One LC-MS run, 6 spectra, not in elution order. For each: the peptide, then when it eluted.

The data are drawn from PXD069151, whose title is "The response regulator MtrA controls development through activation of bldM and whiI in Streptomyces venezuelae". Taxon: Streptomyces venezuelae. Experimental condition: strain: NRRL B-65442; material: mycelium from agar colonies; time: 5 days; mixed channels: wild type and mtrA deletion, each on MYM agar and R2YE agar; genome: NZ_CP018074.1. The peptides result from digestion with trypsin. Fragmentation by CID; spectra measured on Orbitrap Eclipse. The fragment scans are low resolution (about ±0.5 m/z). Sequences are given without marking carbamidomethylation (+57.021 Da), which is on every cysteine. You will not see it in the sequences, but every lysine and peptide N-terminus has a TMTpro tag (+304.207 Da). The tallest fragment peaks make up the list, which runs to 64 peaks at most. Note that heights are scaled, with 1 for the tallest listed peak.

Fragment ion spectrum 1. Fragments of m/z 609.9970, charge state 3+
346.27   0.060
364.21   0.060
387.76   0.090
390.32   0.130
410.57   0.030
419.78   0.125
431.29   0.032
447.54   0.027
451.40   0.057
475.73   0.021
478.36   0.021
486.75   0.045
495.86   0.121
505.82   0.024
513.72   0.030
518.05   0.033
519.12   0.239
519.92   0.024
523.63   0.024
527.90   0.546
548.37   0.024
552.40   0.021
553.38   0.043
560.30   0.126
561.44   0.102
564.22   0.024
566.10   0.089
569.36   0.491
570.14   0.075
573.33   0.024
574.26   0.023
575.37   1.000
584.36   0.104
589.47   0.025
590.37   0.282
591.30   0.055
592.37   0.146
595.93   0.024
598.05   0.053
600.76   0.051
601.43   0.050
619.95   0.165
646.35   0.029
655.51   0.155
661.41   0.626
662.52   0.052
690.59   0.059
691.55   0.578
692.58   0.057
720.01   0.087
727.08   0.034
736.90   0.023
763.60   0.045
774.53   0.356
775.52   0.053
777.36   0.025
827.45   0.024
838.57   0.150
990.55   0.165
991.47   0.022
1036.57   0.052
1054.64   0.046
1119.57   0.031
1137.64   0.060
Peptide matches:
* SSLVFDTIAAESQR (prob. 99%)
Fragment assignments:
  390.32 y3
  590.37 y5
  661.41 y6
  774.53 y7
  387.76 y7^2+
  990.55 y9
  495.86 y9^2+
  1137.64 y10
  569.36 y10^2+
  592.37 b3
  691.55 b4
  838.57 b5
  1054.64 b7
  527.90 b7^2+
  584.36 b8^2+
  619.95 b9^2+
  655.51 b10^2+
  720.01 b11^2+
  763.60 b12^2+
  573.33 y5-NH3
  1119.57 y10-H2O
  560.30 y10-H2O^2+
  519.12 b7-H2O^2+
  575.37 b8-H2O^2+
  451.40 a2
  591.30 y5 isotope
  662.52 y6 isotope
  692.58 b4 isotope
  775.52 y7 isotope
  991.47 y9 isotope
tR = 70.1 min

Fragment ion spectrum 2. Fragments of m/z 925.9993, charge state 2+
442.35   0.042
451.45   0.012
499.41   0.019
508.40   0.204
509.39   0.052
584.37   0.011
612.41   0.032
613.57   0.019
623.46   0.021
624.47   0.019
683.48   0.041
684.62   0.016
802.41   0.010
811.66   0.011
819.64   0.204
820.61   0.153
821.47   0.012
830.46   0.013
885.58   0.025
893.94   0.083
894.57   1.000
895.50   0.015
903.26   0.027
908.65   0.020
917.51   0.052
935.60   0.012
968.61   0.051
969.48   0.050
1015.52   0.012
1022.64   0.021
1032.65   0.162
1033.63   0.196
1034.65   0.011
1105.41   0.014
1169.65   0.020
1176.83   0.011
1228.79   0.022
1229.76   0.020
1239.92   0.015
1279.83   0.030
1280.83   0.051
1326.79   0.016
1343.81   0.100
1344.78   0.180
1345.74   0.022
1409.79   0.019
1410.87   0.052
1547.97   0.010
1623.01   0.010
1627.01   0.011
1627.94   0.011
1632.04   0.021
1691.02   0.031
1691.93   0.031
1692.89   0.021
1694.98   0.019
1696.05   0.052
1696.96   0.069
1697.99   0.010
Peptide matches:
* HGLAM[Oxidation]SDPVDGK (prob. 99%)
Fragment assignments:
  508.40 y2
  623.46 y3
  819.64 y5
  442.35 b1
  612.41 b3
  683.48 b4
  1032.65 b7
  1228.79 b9
  1343.81 b10
  509.39 y2 isotope
  684.62 b4 isotope
  1229.76 b9 isotope
tR = 46.9 min

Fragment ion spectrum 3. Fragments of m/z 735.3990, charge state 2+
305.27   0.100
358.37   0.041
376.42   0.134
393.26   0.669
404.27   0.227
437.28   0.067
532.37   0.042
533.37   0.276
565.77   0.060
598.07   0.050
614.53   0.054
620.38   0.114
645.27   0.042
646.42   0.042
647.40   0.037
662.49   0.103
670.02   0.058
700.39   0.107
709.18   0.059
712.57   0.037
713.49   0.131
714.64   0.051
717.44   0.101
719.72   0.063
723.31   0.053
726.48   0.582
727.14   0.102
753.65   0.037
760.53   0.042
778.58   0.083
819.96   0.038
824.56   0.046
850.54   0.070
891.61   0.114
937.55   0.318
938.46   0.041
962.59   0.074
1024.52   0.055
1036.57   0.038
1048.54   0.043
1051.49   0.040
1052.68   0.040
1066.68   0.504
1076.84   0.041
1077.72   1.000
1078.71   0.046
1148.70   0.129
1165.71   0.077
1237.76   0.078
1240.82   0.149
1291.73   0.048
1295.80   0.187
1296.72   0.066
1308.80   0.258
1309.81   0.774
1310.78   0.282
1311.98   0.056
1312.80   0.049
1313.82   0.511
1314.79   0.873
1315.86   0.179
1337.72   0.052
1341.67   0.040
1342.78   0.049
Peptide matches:
* VESGTLADAFR (prob. 99%)
Fragment assignments:
  393.26 y3
  850.54 y8
  937.55 y9
  1066.68 y10
  404.27 b1
  533.37 b2
  620.38 b3
  778.58 b5
  891.61 b6
  962.59 b7
  1077.72 b8
  1148.70 b9
  1295.80 b10
  305.27 y2-NH3
  1048.54 y10-H2O
  760.53 b5-H2O
  376.42 a1
  726.48 precursor-H2O^2+
  938.46 y9 isotope
  1078.71 b8 isotope
  1296.72 b10 isotope
tR = 69.1 min

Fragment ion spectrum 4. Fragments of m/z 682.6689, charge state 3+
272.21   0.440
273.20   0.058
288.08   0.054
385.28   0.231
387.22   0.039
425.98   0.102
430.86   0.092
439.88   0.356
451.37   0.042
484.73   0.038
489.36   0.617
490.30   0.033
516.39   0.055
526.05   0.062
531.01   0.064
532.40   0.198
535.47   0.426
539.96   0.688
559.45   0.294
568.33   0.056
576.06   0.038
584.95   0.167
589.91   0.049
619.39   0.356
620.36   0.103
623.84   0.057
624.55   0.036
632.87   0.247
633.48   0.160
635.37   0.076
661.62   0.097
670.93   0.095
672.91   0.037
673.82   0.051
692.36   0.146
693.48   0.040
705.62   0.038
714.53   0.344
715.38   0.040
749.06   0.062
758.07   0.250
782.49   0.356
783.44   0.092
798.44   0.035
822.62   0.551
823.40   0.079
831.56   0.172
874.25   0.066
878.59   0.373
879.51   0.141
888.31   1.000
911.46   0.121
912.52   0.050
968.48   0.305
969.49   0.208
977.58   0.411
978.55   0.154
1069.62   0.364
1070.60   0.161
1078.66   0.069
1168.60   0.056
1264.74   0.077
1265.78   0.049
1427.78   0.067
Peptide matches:
* GSGEGWVTGEYSM[Oxidation]LPR (prob. 99%)
Fragment assignments:
  272.21 y2
  385.28 y3
  532.40 y4
  619.39 y5
  782.49 y6
  911.46 y7
  968.48 y8
  484.73 y8^2+
  1069.62 y9
  535.47 y9^2+
  1168.60 y10
  584.95 y10^2+
  635.37 b4
  692.36 b5
  878.59 b6
  439.88 b6^2+
  977.58 b7
  1078.66 b8
  539.96 b8^2+
  568.33 b9^2+
  1264.74 b10
  632.87 b10^2+
  1427.78 b11
  714.53 b11^2+
  758.07 b12^2+
  831.56 b13^2+
  888.31 b14^2+
  531.01 b8-H2O^2+
  559.45 b9-H2O^2+
  623.84 b10-H2O^2+
  749.06 b12-H2O^2+
  822.62 b13-H2O^2+
  489.36 b7^2+ or b3-NH3
  620.36 y5 isotope
  693.48 b5 isotope
  783.44 y6 isotope
  879.51 b6 isotope
  912.52 y7 isotope
  969.49 y8 isotope
  978.55 b7 isotope
  1070.60 y9 isotope
  1265.78 b10 isotope
tR = 67.2 min

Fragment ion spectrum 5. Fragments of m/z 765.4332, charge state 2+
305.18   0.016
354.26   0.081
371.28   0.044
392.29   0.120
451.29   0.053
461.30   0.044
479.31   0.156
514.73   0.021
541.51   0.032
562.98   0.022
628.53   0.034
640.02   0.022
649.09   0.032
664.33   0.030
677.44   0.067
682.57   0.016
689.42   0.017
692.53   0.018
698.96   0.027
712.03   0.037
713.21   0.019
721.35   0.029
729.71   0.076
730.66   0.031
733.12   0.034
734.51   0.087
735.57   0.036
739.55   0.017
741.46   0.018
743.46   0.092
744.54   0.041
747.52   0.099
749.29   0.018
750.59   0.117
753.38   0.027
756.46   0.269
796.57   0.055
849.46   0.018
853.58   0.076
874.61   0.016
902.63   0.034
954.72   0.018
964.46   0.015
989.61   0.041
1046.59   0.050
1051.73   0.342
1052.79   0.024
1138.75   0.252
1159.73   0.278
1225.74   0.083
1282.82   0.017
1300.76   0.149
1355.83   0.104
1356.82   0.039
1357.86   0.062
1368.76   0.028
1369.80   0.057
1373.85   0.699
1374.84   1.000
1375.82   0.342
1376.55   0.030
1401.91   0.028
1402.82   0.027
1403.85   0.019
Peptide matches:
* SSPTGPASGLPVR (prob. 99%)
Fragment assignments:
  371.28 y3
  541.51 y5
  628.53 y6
  796.57 y8
  853.58 y9
  1051.73 y11
  1138.75 y12
  392.29 b1
  479.31 b2
  677.44 b4
  734.51 b5
  902.63 b7
  989.61 b8
  1046.59 b9
  1159.73 b10
  1355.83 b12
  354.26 y3-NH3
  461.30 b2-H2O
  451.29 a2
  756.46 precursor-H2O^2+
  735.57 b5 isotope
  1052.79 y11 isotope
  1356.82 b12 isotope
tR = 53.2 min

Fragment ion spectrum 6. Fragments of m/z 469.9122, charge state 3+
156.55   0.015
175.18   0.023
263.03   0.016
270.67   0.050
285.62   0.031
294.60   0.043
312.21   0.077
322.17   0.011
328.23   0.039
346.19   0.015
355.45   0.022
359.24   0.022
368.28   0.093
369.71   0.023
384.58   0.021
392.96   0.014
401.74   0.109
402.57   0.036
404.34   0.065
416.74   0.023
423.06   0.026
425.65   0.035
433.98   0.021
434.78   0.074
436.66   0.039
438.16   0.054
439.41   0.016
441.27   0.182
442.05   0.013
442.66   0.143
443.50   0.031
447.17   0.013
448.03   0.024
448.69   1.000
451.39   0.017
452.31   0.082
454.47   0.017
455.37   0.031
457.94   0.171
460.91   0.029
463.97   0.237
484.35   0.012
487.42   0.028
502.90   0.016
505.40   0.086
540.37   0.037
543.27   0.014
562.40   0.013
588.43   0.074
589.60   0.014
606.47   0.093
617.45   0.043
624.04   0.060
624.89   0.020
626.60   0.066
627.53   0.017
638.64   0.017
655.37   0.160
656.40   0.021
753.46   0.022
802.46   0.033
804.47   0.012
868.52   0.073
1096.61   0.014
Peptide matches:
* VTTM[Oxidation]DVEHR (prob. 99%)
Fragment assignments:
  175.18 y1
  312.21 y2
  441.27 y3
  540.37 y4
  270.67 y4^2+
  655.37 y5
  328.23 y5^2+
  802.46 y6
  401.74 y6^2+
  452.31 y7^2+
  404.34 b1
  505.40 b2
  606.47 b3
  753.46 b4
  868.52 b5
  434.78 b5^2+
  1096.61 b7
  617.45 b8^2+
  487.42 b2-H2O
  588.43 b3-H2O
  368.28 b4-H2O^2+
  463.97 precursor-H2O^3+
  589.60 b3-H2O isotope
  656.40 y5 isotope
tR = 36.2 min